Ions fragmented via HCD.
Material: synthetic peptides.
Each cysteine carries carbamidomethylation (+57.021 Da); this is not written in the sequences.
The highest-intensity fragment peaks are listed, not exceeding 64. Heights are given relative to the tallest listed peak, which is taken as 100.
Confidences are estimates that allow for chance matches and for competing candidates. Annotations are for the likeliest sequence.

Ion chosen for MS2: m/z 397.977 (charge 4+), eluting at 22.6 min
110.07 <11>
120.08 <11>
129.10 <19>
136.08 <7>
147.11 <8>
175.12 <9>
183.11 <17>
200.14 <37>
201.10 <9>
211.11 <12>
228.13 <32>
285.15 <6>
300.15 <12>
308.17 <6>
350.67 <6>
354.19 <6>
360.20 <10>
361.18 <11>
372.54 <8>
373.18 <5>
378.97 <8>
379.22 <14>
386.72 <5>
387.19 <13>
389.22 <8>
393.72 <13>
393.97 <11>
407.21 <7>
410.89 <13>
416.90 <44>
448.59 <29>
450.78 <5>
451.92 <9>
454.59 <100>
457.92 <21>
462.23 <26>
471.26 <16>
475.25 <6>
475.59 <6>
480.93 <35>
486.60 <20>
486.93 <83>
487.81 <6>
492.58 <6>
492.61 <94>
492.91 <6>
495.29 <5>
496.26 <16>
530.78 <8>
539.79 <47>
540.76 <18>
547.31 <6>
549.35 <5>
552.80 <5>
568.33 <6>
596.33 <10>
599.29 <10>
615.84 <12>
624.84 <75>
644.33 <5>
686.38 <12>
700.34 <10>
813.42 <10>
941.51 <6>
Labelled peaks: y1 at 175.12 | y3 at 361.18 | y4 at 462.23 | y5 at 599.29 | y5++ at 300.15 | y6 at 700.34 | y6++ at 350.67 | y7 at 813.42 | y7++ at 407.21 | y8 at 941.51 | y8++ at 471.26 | y9++ at 539.79 | y9+++ at 360.20 | y10++ at 596.33 | y11++ at 624.84 | y11+++ at 416.90 | y12+++ at 454.59 | y13+++ at 492.61 | b2 at 228.13 | y9-H2O++ at 530.78 | y11-H2O++ at 615.84 | b2-NH3 at 211.11 | a2 at 200.14 | prec-NH3++++ at 393.72 | int. NLG at 285.15 | int. GIH at 308.17 | imm. H at 110.07 | prec-NH3++++ 13C at 393.97
Peptide: LNLGIHKITHTGER
Probability: 99%
PTMs: none; Chemical formula: C69H117N23O20; Monoisotopic mass: 1587.8845 Da; Share of listed intensity explained: 58%; Bonds covered: 12 of 13; Neutral mass: 1587.879 Da; Order taken from the database: G12-E13